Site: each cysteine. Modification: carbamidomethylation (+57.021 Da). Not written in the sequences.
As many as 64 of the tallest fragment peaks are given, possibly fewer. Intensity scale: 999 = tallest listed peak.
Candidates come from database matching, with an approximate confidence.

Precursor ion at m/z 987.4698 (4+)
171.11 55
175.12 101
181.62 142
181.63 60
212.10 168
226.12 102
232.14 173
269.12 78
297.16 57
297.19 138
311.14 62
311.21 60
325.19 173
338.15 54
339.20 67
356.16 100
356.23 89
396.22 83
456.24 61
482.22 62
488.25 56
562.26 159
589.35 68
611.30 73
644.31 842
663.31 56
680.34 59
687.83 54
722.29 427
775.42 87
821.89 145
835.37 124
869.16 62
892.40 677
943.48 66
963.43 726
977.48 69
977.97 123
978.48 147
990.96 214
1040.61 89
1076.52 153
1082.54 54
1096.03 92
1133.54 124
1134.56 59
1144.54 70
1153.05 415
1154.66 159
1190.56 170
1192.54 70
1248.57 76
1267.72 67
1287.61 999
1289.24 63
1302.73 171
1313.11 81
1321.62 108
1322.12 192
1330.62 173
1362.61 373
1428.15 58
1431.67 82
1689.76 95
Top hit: GLAPLHWADDDGNPTEKYPLNPNGSPGGIAGICSQDGR (0.99)
Formula: C169H256N50O58S | Share of listed intensity explained: 79% | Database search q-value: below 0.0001 | Measured neutral mass: 3945.850 Da | Order taken from the database: G1-L2, A3-P4, L5-H6, A8-D10, D11-G12, P14-E16, K17-Y18, P19-L20, P22-N23, G28-I29, S34-D36
Fragment annotation: {"175.12": "y1", "232.14": "y2", "562.26": "y5", "722.29": "y6", "835.37": "y7", "892.40": "y8", "963.43": "y9", "482.22": "y9²⁺", "1133.54": "y11", "1190.56": "y12", "1287.61": "y13", "644.31": "y13²⁺", "687.83": "y14²⁺", "1431.67": "y15", "821.89": "y17²⁺", "171.11": "b2", "339.20": "b4", "589.35": "b6", "775.42": "b7", "1076.52": "b10", "1248.57": "b12", "1362.61": "b13", "1689.76": "b16", "990.96": "b18²⁺", "1096.03": "b20²⁺", "1153.05": "b21²⁺", "1330.62": "b25²⁺", "943.48": "b9-H2O", "1144.54": "b21-NH3²⁺", "1321.62": "b25-H2O²⁺", "1322.12": "b25-NH3²⁺", "311.21": "a4", "212.10": "int(NP)", "269.12": "int(GNP)", "325.19": "int(PLN)", "356.16": "int(PNGS)", "396.22": "int(PGGIA)", "456.24": "int(PTEK)", "488.25": "int(YPLN)"}

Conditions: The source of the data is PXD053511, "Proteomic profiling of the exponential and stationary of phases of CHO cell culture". Sampled organism(s): Cricetulus griseus. Conditions of this sample: strain: CHO-K1GS (non-antibody producing); material: cell pellet; medium: CD FortiCHO with 4 mM L-glutamine; treatment: cycloheximide before harvest; dose: 100 µg/ml for 5 min; time: 96 h (exponential phase). Digestion protease: trypsin. Spectra were recorded on Orbitrap Eclipse using HCD fragmentation.